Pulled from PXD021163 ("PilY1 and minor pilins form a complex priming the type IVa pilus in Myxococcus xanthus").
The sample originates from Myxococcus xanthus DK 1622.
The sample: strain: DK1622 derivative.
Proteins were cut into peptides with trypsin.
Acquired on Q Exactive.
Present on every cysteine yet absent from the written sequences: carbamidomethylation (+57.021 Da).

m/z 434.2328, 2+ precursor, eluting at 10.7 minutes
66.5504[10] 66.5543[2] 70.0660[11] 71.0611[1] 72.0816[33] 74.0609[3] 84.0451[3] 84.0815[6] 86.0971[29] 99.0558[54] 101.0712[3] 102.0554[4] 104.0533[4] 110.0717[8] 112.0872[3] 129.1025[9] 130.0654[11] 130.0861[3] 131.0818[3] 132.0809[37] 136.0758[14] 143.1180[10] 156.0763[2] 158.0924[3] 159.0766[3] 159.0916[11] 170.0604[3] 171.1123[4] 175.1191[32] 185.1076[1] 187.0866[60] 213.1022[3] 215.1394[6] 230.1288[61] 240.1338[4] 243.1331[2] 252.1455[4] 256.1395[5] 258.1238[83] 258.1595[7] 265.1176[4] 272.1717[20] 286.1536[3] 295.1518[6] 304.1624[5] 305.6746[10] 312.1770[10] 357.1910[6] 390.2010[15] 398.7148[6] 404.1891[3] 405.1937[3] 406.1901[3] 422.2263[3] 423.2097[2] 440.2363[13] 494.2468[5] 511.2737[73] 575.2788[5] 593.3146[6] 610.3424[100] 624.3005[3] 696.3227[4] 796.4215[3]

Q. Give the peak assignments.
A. {"y1": 175.12, "y2": 312.18, "y3": 440.24, "y4": 511.27, "y4++": 256.14, "y5": 610.34, "y5++": 305.67, "y6": 796.42, "y6++": 398.71, "b2": 258.12, "b3": 357.19, "y1-NH3": 158.09, "y2-NH3": 295.15, "y3-H2O": 422.23, "y3-NH3": 423.21, "y4-NH3": 494.25, "y5-NH3": 593.31, "y6-NH3++": 390.20, "a2": 230.13, "internal VA-CO": 143.12, "internal VA": 171.11, "internal WV-CO": 258.16, "internal WV": 286.15, "imm V": 72.08, "imm Q-NH3": 84.05, "imm Q": 101.07, "imm H": 110.07, "imm R-NH3": 112.09, "imm W": 159.09}

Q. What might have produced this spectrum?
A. AWVAQHR
Assignment confidence: 99%

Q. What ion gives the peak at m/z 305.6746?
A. The signal at m/z 305.6746 corresponds to y5++, namely the last 5 residues (VAQHR), charge 2+.